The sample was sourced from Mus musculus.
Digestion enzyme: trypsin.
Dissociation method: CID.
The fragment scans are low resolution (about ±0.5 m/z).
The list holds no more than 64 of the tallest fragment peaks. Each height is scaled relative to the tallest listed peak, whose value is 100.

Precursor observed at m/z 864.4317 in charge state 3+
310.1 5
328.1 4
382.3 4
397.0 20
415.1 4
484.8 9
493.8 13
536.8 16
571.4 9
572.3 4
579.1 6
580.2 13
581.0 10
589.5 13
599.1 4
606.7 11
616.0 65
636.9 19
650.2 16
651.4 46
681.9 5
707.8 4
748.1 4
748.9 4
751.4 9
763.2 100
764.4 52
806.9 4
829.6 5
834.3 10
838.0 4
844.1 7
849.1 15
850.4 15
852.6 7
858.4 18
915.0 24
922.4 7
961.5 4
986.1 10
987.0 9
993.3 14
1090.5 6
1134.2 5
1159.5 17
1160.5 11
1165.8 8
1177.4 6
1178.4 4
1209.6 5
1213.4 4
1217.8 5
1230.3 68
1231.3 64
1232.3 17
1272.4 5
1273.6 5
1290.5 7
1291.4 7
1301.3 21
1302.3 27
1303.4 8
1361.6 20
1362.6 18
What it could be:
1. [+229.1629]-SVYALPTESIAPFHTC[+57.0215]YYSR: 0.99
Molecular formula: C116[13C]4H176N27[15N]O34S
Precursor mass error: +0.1 ppm
Matched intensity: 70%
Bond coverage: 11 of 19
From protein: Cap-specific mRNA (nucleoside-2'-O-)-methyltransferase 1 (Cmtr1, Q9DBC3)
Position in protein: 778-797
Species: Mus musculus
Observed mass: 2590.273 Da
Ions assigned:
b(5): 763.2
y(9): 1230.3
y(9)²⁺: 616.0
y(9) 13C: 1231.3
b(5) 13C: 764.4
y(10)²⁺: 651.4
y(15)²⁺: 915.0
y(10): 1301.3
b(11): 1361.6
b(10)-H2O²⁺: 636.9
precursor-H2O³⁺: 858.4
b(11) 13C: 1362.6
b(9)-H2O: 1159.5
b(4): 650.2
y(6): 849.1
b(16)-H2O²⁺: 993.3
y(7)²⁺: 493.8
b(9)-H2O 13C: 1160.5
y(7): 986.1
y(12)²⁺: 751.4
b(15)²⁺: 922.4
b(10): 1290.5
b(8): 1090.5
b(3): 579.1
b(9): 1177.4
b(7): 961.5
y(9)-NH3: 1213.4
y(5): 748.1
b(9) 13C: 1178.4
y(11)²⁺: 707.8